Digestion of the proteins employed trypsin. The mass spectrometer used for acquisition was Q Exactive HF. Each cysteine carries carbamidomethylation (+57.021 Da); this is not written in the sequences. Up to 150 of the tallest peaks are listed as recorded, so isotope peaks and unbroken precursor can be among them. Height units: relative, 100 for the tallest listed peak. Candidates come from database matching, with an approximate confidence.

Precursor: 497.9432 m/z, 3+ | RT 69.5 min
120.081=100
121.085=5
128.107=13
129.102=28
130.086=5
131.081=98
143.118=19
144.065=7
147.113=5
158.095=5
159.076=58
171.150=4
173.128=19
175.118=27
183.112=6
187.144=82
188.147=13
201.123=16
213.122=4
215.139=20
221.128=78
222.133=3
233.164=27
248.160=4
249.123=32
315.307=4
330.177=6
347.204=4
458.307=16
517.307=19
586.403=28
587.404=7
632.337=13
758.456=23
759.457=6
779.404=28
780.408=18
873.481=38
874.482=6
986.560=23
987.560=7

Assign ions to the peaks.
175.118 (y1); 458.307 (y4); 586.403 (y5); 758.456 (y7); 873.481 (y8); 986.560 (y9); 159.076 (b2); 131.081 (a2); 173.128 (VT-28 internal); 183.112 (VT-18 internal); 201.123 (VT internal); 221.128 (TF-28 internal); 249.123 (TF internal); 120.081 (Imm-F); 121.085 (Imm-F iso1); 222.133 (TF-28 internal iso1); 587.404 (y5 iso1); 759.457 (y7 iso1); 874.482 (y8 iso1); 987.560 (y9 iso1)

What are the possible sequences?
SAVTFIDGDKGILR
Match probability: 99%

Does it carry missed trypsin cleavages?
The missed-cleavage count is 1, with no cut after K10.

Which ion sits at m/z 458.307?
m/z 458.307 is y4: the last 4 residues (GILR), charge 1+.

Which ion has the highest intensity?
Identity of m/z 120.081: Imm-F - the immonium ion of phenylalanine.

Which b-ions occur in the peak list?
b2.